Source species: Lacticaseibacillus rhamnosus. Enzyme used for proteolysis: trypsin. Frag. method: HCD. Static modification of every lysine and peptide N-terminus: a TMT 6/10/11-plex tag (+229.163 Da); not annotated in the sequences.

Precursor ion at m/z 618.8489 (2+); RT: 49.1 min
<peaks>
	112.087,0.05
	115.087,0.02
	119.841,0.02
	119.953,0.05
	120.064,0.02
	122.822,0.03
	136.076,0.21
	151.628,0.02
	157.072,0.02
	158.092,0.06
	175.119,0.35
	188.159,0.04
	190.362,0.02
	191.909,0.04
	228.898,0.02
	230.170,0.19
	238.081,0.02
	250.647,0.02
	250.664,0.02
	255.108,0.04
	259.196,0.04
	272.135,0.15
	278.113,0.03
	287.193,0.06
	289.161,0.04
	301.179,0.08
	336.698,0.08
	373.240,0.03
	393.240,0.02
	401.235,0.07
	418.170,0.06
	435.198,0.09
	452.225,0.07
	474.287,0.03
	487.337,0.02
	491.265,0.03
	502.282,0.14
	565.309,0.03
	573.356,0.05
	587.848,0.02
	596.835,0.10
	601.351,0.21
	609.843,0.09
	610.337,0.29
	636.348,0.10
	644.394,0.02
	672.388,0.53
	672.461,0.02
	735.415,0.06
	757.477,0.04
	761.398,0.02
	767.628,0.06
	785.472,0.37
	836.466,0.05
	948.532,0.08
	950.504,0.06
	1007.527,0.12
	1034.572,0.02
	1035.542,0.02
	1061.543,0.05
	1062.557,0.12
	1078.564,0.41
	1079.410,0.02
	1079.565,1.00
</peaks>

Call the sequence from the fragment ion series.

Taking the precursor at m/z 618.8489 with its charge of 2+, we get a neutral mass of 1235.683 Da.

The y-ion series, read from the C-terminus, with a start of 19.018 (water plus a proton):
y1 175.119: +156.101 = R
y2 289.161: +114.042 = N
y3 452.225: +163.064 = Y
y4 565.309: +113.084 = L/I
y5 636.348: +71.039 = A
y6 735.415: +99.067 = V
y7 836.466: +101.051 = T
y8 950.504: +114.038 = N
From the final y ion to the full peptide (MH+): 286.19 = G with the terminal +229.16

Reading from the N-terminal end, the b series starts at a proton (1.007):
b1 287.193: +286.186 = G with the terminal +229.16
b2 401.235: +114.042 = N
b3 502.282: +101.047 = T
b4 601.351: +99.069 = V
b5 672.388: +71.037 = A
b6 785.472: +113.084 = L/I
b7 948.532: +163.060 = Y
Whole peptide (MH+, less water) minus the last b ion: 270.15 = tentatively N + R, order unknown

Calculated mass 1235.683 Da; matched peptide GNTVAIYNR. The mass differences alone cannot distinguish L from I.

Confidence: firm
Interpreted peaks: 112.087 (Imm-R-17) | 136.076 (Imm-Y) | 158.092 (y1-17) | 175.119 (y1) | 230.170 (tag ion) | 259.196 (a1) | 272.135 (y2-17) | 278.113 (internal YN) | 287.193 (b1) | 289.161 (y2) | 373.240 (a2) | 401.235 (b2) | 435.198 (y3-17) | 452.225 (y3) | 474.287 (a3) | 502.282 (b3) | 565.309 (y4) | 573.356 (a4) | 601.351 (b4) | 609.843 (parent-18^2) | 610.337 (parent-17^2) | 636.348 (y5) | 644.394 (a5) | 672.388 (b5) | 735.415 (y6) | 757.477 (a6) | 785.472 (b6) | 836.466 (y7) | 948.532 (b7) | 950.504 (y8)